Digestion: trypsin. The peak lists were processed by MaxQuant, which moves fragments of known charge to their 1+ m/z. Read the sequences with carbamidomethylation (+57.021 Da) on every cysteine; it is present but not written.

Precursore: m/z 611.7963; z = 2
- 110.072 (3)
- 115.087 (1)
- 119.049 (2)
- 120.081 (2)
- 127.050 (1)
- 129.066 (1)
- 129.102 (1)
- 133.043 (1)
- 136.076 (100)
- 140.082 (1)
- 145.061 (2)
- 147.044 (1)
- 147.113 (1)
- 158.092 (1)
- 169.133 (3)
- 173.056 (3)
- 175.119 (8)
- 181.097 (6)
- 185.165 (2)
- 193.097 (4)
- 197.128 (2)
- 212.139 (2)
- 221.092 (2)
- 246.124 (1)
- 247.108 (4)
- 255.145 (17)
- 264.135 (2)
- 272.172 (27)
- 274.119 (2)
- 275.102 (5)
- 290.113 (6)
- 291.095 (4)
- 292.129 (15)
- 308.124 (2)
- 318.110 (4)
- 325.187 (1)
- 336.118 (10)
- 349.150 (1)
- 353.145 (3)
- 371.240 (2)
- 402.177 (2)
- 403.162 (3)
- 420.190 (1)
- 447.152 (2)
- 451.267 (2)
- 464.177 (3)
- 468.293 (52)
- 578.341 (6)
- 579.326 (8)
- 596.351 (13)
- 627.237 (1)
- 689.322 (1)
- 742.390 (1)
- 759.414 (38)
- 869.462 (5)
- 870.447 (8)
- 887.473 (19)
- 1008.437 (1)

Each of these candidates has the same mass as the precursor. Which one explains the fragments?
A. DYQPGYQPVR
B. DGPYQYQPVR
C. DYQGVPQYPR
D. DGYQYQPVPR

D
Tally of matched b and y ions: 2 for A, 3 for B, 4 for C and 11 for D.

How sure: high
Peak assignments: 136.076 -> immonium Y | 145.061 -> a2 | 158.092 -> y1-NH3 | 169.133 -> PV-CO internal | 173.056 -> b2 | 175.119 -> y1 | 193.097 -> GY-CO internal | 197.128 -> PV internal | 221.092 -> GY internal | 255.145 -> y2-NH3 | 264.135 -> YQ-CO internal | 272.172 -> y2 | 292.129 -> YQ internal | 308.124 -> a3 | 318.110 -> b3-H2O | 325.187 -> QPV internal | 336.118 -> b3 | 349.150 -> GYQ internal | 371.240 -> y3 | 420.190 -> QYQ internal | 447.152 -> b4-NH3 | 451.267 -> y4-NH3 | 464.177 -> b4 | 468.293 -> y4 | 579.326 -> y5-NH3 | 596.351 -> y5 | 627.237 -> b5 | 742.390 -> y6-NH3 | 759.414 -> y6 | 870.447 -> y7-NH3 | 887.473 -> y7